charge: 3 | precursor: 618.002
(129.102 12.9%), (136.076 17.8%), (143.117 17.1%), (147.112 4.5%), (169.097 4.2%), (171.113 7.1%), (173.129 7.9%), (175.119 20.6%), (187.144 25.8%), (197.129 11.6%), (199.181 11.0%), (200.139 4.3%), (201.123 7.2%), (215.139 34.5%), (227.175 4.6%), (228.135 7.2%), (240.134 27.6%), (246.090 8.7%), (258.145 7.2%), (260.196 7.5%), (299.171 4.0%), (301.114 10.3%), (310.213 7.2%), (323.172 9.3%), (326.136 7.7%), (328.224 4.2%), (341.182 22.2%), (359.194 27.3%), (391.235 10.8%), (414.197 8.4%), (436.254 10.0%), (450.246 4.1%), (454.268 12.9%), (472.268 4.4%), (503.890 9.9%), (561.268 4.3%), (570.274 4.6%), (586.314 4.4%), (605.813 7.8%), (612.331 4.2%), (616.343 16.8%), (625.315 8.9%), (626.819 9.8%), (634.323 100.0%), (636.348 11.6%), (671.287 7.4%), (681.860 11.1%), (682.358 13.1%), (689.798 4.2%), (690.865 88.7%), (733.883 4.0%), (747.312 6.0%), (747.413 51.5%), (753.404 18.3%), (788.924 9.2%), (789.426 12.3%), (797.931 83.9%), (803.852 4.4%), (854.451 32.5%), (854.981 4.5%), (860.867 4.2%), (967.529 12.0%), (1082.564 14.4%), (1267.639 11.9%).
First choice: GSITLLGQDITHTRPDK (prob. 0.99)
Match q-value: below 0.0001; Source protein: Amino acid/amide ABC transporter ATP-binding protein 1, HAAT family (Pden_1716, A1B2R9); Residues: 69-85; Organism: Paracoccus denitrificans
Fragment assignments:
mz,ion
129.102,y1-H2O
143.117,LG-CO internal
147.112,y1
171.113,LG internal
173.129,SI-CO internal
187.144,IT-CO internal
197.129,IT-H2O internal
199.181,LL-CO internal
201.123,SI internal
215.139,IT internal
227.175,LL internal
240.134,b3-H2O
258.145,b3
299.171,LGQ internal
301.114,GQD internal
310.213,ITL-H2O internal
328.224,ITL internal
341.182,b4-H2O
359.194,b4
414.197,LGQD internal
454.268,b5-H2O
472.268,b5
605.813,y10²⁺
612.331,p-NH3³⁺
616.343,y5
625.315,y11-H2O²⁺
634.323,y11²⁺
681.860,y12-H2O²⁺
682.358,y12-NH3²⁺
690.865,y12²⁺
747.413,b14²⁺
753.404,y6
788.924,y14-H2O²⁺
789.426,y14-NH3²⁺
797.931,y14²⁺
854.451,y7
967.529,y8
1082.564,y9
1267.639,y11

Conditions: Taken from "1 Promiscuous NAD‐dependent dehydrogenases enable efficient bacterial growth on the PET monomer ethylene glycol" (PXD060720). Source organism: Paracoccus denitrificans SD1. Experimental condition: material: cells. The protease used was trypsin. MS2 spectra: HCD, acquired on Orbitrap Exploris 480.